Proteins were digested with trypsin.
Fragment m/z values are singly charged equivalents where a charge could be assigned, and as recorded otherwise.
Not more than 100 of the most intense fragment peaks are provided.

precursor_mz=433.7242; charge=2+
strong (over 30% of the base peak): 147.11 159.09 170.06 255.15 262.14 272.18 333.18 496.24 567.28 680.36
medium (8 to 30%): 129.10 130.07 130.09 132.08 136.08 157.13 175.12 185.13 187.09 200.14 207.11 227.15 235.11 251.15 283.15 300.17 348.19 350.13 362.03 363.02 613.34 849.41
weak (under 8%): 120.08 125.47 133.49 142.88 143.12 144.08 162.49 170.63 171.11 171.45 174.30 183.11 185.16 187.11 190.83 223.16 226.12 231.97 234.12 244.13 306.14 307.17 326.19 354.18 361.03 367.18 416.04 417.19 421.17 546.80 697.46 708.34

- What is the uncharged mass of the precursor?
  Mass (neutral) 865.434 Da, computed as (m/z − 1.00728) × 2.

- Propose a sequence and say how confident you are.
  WLAYADK 0.99

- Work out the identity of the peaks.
  y5: 567.28
y6: 680.36
W immonium: 159.09
a2: 272.18
y3: 333.18
y2: 262.14
y4: 496.24
y1: 147.11
Y immonium: 136.08
y1-18: 129.10
internal-AY: 235.11
internal-AY-28: 207.11
y1-17: 130.09
internal-YAD: 350.13
internal-LA-28: 157.13
internal-LAY: 348.19
b2: 300.17
internal-LA: 185.13
internal-AYAD: 421.17
y2-18: 244.13
internal-AYA: 306.14

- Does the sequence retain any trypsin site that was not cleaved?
  There are none.

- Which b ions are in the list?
  b2.